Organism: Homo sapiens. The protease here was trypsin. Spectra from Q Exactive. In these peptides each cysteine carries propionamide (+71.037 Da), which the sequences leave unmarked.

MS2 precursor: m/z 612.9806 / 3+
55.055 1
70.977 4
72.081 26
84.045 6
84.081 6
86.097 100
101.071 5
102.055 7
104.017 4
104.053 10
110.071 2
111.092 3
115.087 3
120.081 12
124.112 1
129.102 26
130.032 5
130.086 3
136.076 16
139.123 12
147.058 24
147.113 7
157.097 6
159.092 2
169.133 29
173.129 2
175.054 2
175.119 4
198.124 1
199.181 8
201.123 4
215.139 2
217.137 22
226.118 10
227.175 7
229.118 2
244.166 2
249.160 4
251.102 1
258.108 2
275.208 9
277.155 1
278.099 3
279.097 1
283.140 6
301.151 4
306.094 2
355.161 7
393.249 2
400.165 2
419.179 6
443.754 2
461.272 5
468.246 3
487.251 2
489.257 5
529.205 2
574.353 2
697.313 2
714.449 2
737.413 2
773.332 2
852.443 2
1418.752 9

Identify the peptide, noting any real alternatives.
LMCPQEIVDYIADKK
ID confidence: 99%

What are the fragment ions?
86.097 = imm(L/I); 129.102 = y1-H2O+; 72.081 = imm(V); 217.137 = a2+; 136.076 = imm(Y); 226.118 = int PQ; 104.053 = imm(M); 275.208 = y2+; 1418.752 = y12+; 102.055 = imm(E); 147.113 = y1+; 355.161 = int PQE; 84.081 = imm(K-NH3); 84.045 = imm(E-H2O); 419.179 = b3+; 461.272 = y4+; 101.071 = imm(Q); 249.160 = int YI-CO; 130.086 = y1-NH3+; 468.246 = int PQEI; 278.099 = int MC-CO; 574.353 = y5+; 773.332 = b6+; 258.108 = int QE; 852.443 = y7+; 737.413 = y6+; 529.205 = int CPQE; 306.094 = int MC; 400.165 = int CPQ; 251.102 = int DY-CO; 198.124 = int PQ-CO; 277.155 = int YI; 279.097 = int DY